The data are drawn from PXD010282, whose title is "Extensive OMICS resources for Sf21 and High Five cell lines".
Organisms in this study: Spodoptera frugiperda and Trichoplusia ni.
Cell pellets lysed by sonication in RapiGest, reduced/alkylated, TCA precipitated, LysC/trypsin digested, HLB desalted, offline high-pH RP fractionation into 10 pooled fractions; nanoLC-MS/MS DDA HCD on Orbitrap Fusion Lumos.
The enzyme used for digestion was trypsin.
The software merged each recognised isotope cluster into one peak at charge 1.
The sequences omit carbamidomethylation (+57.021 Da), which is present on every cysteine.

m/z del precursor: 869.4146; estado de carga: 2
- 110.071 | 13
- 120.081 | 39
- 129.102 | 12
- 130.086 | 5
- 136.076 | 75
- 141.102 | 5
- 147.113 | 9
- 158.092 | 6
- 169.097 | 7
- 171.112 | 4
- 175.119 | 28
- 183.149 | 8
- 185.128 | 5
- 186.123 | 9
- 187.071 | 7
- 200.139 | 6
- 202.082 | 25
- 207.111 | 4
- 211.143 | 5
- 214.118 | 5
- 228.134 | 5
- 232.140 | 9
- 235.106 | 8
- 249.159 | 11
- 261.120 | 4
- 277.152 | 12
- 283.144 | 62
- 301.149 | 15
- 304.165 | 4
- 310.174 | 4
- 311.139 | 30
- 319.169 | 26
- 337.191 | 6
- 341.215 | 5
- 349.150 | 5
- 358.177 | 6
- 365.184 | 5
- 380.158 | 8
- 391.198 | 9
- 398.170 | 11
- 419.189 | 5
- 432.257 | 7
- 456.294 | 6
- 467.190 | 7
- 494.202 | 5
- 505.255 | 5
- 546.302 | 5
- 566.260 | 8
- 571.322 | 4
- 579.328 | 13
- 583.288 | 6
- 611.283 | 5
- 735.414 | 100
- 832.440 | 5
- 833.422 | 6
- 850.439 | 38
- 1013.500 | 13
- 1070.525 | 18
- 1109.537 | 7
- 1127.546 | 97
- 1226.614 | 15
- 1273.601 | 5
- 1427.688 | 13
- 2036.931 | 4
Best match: YFSNVGGYN(deam)GVFISGR
Confidence: confident
Modified residues: deamidation on N9 | Formula: C80H112N20O24 | Calculated monoisotopic mass: 1736.8158 Da | Precursor mass error: -0.7 ppm | Intensity explained: 78% | Bonds covered: 13 of 15 | Organism: Spodoptera frugiperda
Peak labels: 735.414: y7+; 1127.546: y11+; 136.076: imm. Y; 283.144: a2+; 120.081: imm. F; 850.439: y8+; 311.139: b2+; 175.119: y1+; 319.169: y3+; 202.082: internal SN; 1070.525: y10+; 301.149: internal SNV; 1226.614: y12+; 1013.500: y9+; 579.328: y5+; 1427.688: y14+; 398.170: b3+; 232.140: y2+; 186.123: internal NV-CO; 380.158: b3-H2O+; 235.106: internal FS; 432.257: y4+; 1109.537: y11-H2O+; 583.288: a5+; 833.422: y8-NH3+; 158.092: y1-NH3+; 494.202: b4-H2O+; 611.283: b5+; 419.189: internal N(deam)GVF; 349.150: internal FSN; 214.118: internal NV; 207.111: internal FS-CO; 304.165: internal GVF